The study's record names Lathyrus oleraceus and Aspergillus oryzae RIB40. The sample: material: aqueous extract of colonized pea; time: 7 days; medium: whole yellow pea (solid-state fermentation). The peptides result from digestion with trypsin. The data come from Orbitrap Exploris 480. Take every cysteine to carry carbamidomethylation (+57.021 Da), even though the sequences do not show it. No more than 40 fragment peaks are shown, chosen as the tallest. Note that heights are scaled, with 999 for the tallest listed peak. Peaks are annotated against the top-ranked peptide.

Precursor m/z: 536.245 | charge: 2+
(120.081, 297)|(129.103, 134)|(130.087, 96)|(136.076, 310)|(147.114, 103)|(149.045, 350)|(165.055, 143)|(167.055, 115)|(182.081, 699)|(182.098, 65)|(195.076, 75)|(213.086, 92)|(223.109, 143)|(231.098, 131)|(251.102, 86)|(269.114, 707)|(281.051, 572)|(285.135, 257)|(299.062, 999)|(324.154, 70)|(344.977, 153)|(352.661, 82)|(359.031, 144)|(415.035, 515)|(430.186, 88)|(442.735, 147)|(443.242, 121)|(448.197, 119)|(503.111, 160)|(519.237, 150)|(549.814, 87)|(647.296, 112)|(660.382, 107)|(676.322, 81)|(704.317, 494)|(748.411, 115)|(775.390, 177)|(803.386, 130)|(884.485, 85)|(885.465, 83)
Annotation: 182.08: y1 +Y, 269.11: y2 +S, 285.14: b2 +HF, 448.20: b3 +Y, 519.24: b4 +A, 647.30: b5 +Q, 324.15: b5^2, 704.32: b6 +G, 352.66: b6^2, 803.39: b7 +V, 251.10: y2-18, 430.19: b3-18, 676.32: a6, 775.39: a7, 120.08: imm. F, 136.08: imm. Y
Putative peptide: HFYAQGVSY
How sure: 0.99
Molecular formula: C51H66N12O14; Calculated mass: 1070.4821 Da; Share of listed intensity explained: 45%; Backbone bonds with an ion: 7 of 8; Protein match: Dipeptidase (AO090023000428, Q2UHJ0); Protein positions: 139-147; Taxon: Aspergillus oryzae; Precursor neutral mass: 1070.475 Da; Specificity: one end was not made by the enzyme